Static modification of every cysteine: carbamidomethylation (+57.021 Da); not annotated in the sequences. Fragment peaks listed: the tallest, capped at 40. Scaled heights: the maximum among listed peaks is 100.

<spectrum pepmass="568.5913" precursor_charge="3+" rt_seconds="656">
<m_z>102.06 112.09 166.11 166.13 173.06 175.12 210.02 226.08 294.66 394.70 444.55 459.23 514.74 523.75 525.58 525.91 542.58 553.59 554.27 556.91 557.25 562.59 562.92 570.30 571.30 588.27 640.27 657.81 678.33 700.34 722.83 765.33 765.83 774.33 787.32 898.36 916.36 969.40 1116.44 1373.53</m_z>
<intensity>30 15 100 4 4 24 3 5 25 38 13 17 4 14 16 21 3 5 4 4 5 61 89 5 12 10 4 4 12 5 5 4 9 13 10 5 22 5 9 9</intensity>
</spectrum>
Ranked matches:
1) ENEREEEAEQERR	secure
Mods: none
Monoisotopic mass: 1702.7507 Da
Explained intensity: 89%
Backbone bonds with an ion: 9 of 12
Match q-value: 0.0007
Protein: Neurosecretory protein VGF (Vgf, Q0VGU4)
Position in protein: 362-374
Precursor neutral mass: 1702.752 Da
Order not shown by the fragments: N2-E3, A8-E9, Q10-E11
Labelled peaks: [(166.11, "y2++"), (562.92, "precursor-NH3+++"), (562.59, "precursor-H2O+++"), (394.70, "y6++"), (102.06, "a1"), (294.66, "y4++"), (175.12, "y1"), (916.36, "b7"), (525.91, "y12+++ isotope"), (459.23, "y7++"), (525.58, "y12+++"), (112.09, "immonium R-NH3"), (523.75, "y8++"), (444.55, "y10+++"), (571.30, "y4-NH3"), (588.27, "y9++"), (787.32, "b6"), (1373.53, "b11"), (1116.44, "b9"), (700.34, "y5-NH3"), (570.30, "y4-H2O"), (969.40, "b8-H2O"), (898.36, "b7-H2O"), (226.08, "b2-H2O"), (640.27, "b5-H2O"), (514.74, "y8-H2O++"), (657.81, "y10-NH3++"), (765.33, "b12++")]

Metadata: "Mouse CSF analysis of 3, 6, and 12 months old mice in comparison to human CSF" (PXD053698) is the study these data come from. Species listed for the study: Homo sapiens and Mus musculus. Conditions of this sample: material: cerebrospinal fluid. The proteins underwent trypsin digestion. The instrument in this experiment was Q Exactive; ions were fragmented by HCD.